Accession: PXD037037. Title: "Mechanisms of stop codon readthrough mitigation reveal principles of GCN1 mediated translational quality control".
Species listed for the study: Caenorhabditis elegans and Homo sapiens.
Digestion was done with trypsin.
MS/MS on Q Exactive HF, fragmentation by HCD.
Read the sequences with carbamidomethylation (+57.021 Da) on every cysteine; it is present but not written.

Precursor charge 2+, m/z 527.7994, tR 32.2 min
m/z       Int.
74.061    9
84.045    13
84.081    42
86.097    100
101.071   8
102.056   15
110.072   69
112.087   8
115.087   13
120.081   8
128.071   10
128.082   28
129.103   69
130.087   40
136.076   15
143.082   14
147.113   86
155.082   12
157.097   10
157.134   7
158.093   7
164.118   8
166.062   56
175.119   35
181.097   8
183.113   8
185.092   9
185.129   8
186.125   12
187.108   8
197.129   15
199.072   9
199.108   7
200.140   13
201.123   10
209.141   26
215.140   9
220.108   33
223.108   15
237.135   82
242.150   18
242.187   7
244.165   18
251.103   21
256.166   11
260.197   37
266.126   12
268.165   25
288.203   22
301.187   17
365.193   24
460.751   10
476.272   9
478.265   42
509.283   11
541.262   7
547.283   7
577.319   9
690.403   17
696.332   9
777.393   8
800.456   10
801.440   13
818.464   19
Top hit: VHQLTSEIK [almost certain, 99%]
Modifications: none; Monoisotopic mass: 1053.5819 Da; Backbone bonds with an ion: 7 of 8; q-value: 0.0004; Protein: Large ribosomal subunit protein bL32m (mrpl-32, Q04907); Protein positions: 119-127; Protein's organism: Caenorhabditis elegans; Neutral mass: 1053.584 Da; Order not fixed by the main ion series: S6-E7
Identified fragments: imm. T 74.061, imm. E-18 84.045, imm. K-17 84.081, imm. L/I 86.097, imm. Q 101.071, imm. E 102.056, imm. H 110.072, y1-18 129.103, y1-17 130.087, y1 147.113, internal LT-18 197.129, a2 209.141, internal LT 215.140, b2 237.135, internal QL 242.150, y2-18 242.187, y2 260.197, internal HQ 266.126, b3 365.193, y4 476.272, y8^2 478.265, y5 577.319, y6 690.403, b7-18 777.393, y7-18 800.456, y7-17 801.440, y7 818.464